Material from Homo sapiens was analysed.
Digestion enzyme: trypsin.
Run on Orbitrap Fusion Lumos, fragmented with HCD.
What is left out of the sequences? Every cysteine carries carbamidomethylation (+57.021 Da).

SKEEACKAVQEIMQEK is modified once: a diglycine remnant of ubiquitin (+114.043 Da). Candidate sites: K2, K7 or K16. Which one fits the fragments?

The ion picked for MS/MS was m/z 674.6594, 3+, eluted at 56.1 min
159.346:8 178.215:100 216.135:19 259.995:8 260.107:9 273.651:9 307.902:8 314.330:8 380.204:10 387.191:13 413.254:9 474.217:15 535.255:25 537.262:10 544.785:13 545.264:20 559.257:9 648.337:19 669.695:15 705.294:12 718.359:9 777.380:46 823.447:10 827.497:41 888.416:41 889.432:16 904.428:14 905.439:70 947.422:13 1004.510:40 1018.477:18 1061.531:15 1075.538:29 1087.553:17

Judged by b2 at 216.135, b5 at 545.264 and b6 at 705.294, the fit is to K7 and not to K2. What is seen for y6 at 777.380, y7 at 905.439 and y8 at 1004.510 fits K7 and does not fit K16. The position is K7, as in SKEEACK[+114.0429]AVQEIMQEK.

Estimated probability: 0.99
Identified fragments:
216.135,b2
260.107,MQ internal
387.191,y3-17
474.217,b4
535.255,y4
545.264,b5
648.337,y5
705.294,b6
777.380,y6
888.416,y7-17
905.439,y7
947.422,b7
1004.510,y8
1018.477,b8
1075.538,y9